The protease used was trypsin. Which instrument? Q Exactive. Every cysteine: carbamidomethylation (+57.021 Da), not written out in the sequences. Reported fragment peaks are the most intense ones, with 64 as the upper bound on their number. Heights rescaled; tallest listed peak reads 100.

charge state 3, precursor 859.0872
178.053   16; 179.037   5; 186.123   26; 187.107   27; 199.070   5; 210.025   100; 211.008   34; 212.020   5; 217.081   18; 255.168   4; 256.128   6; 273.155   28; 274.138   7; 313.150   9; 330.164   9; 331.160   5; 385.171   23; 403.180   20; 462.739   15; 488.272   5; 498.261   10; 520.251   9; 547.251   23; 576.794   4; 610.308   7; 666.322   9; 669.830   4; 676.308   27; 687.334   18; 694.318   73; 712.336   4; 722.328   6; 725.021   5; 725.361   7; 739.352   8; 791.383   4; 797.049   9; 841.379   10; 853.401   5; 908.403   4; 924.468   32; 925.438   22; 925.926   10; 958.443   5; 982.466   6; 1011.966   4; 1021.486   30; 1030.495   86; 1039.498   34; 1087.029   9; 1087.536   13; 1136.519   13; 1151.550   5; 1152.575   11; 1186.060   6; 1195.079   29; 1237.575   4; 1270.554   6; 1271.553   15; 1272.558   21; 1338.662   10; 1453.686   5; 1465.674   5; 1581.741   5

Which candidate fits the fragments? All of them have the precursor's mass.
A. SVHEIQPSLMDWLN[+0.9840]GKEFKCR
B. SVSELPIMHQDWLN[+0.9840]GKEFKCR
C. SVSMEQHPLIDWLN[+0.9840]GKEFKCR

B
The b and y ion matches total 15 for A, 23 for B and 17 for C.

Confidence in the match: near certain, 99%
Peak identities: {"int(GK)": 186.12, "b2": 187.11, "int(SE-H2O)": 199.07, "int(SE)": 217.08, "b3-H2O": 256.13, "b3": 274.14, "int(SEL)": 330.16, "b4-H2O": 385.17, "b4": 403.18, "y7++": 462.74, "b5-H2O": 498.26, "y8++": 520.25, "y9++": 576.79, "y4": 610.31, "y10++": 669.83, "b12++": 712.34, "y5-NH3": 722.33, "y5": 739.35, "y12++": 791.38, "y19+++": 797.05, "precursor-NH3+++": 853.40, "y7": 924.47, "y14++": 925.44, "y8-H2O": 1021.49, "y16++": 1030.50, "y8": 1039.50, "y17++": 1087.03, "y17++ isotope": 1087.54, "y18++": 1151.55, "y9": 1152.58, "y19-H2O++": 1186.06, "y19++": 1195.08, "b11": 1237.58, "y10": 1338.66, "y11": 1453.69, "y12": 1581.74}